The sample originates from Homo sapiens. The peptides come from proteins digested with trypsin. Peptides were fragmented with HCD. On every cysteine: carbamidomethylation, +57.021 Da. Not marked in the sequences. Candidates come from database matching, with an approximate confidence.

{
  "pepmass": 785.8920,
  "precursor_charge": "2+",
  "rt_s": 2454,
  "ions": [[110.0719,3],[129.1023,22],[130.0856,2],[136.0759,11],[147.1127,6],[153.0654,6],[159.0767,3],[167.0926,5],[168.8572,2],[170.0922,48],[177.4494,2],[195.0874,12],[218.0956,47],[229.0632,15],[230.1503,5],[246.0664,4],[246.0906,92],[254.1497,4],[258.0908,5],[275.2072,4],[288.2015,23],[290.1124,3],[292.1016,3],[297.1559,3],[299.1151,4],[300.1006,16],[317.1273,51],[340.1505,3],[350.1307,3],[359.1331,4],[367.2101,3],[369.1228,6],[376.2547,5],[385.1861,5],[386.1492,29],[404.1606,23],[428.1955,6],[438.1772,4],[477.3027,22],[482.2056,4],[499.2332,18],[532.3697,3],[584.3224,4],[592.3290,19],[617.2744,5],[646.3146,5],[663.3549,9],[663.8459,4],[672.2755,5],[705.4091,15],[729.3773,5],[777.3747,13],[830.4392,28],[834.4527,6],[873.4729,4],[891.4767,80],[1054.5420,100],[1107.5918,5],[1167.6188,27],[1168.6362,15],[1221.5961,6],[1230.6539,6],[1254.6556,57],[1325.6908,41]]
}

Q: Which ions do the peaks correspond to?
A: y9 (1054.5420); b2 (246.0906); y8 (891.4767); y11 (1254.6556); b3 (317.1273); a2 (218.0956); y12 (1325.6908); b4-H2O (386.1492); y10 (1167.6188); b4 (404.1606); y4 (477.3027); y1-H2O (129.1023); y5 (592.3290); b5-H2O (499.2332); b3-NH3 (300.1006); b2-NH3 (229.0632); y6 (705.4091); precursor-NH3(2+) (777.3747); imm(Y) (136.0759); y12(2+) (663.3549); y7 (834.4527); y1 (147.1127); y3 (376.2547); int(TK) (230.1503); y8-H2O (873.4729); y2 (275.2072); b3-H2O (299.1151); int(AS) (159.0767); y1-NH3 (130.0856)

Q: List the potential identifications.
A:
1. NMASLYGQ[Deamidated]LDTTKK | almost certain

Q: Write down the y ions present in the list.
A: y1, y2, y3, y4, y5, y6, y7, y8, y9, y10, y11 and y12.

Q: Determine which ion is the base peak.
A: The ion y9 gives the peak at m/z 1054.5420; it corresponds to the last 9 residues (YGQLDTTKK), charge 1+.